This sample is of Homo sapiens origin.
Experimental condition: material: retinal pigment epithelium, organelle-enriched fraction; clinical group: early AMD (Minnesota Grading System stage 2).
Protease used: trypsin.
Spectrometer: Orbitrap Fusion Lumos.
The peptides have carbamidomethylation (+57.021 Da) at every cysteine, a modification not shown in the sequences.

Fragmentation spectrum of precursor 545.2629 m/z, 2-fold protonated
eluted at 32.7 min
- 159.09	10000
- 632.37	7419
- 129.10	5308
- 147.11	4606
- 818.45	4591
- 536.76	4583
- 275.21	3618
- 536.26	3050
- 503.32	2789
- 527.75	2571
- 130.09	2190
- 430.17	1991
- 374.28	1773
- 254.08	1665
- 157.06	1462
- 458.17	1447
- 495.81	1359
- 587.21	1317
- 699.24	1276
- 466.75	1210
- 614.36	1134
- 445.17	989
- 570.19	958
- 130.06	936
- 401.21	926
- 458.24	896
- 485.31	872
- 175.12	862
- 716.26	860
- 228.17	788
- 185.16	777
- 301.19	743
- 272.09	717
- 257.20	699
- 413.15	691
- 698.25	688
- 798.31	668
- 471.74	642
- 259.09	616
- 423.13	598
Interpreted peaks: y1 +K at 147.11, y2 +K at 275.21, y3 +V at 374.28, y4 +E at 503.32, y5 +E at 632.37, y6 +W at 818.45, y7^2+ +N at 466.75, b2 +[Formyl]-EN at 272.09, b3 +W at 458.17, b4 +E at 587.21, b5 +E at 716.26, y1-18 at 129.10, y1-17 at 130.09, y2-18 at 257.20, y4-18 at 485.31, y5-18 at 614.36, y6-17^2+ at 401.21, y7-17^2+ at 458.24, b2-18 at 254.08, b4-17 at 570.19, b5-18 at 698.25, b5-17 at 699.24, b6-17 at 798.31, a3 at 430.17, precursor-18^2+ at 536.26, precursor-17^2+ at 536.76, VK internal at 228.17, EE internal at 259.09, WEE internal at 445.17, Imm-W at 159.09
Top candidate: [Formyl]-ENWEEVKK (highly likely, 90%)
Bonds covered: 7 of 7; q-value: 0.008; From protein: Retinoid isomerohydrolase (RPE65, Q16518); Protein positions: 348-355; Order not fixed by the main ion series: none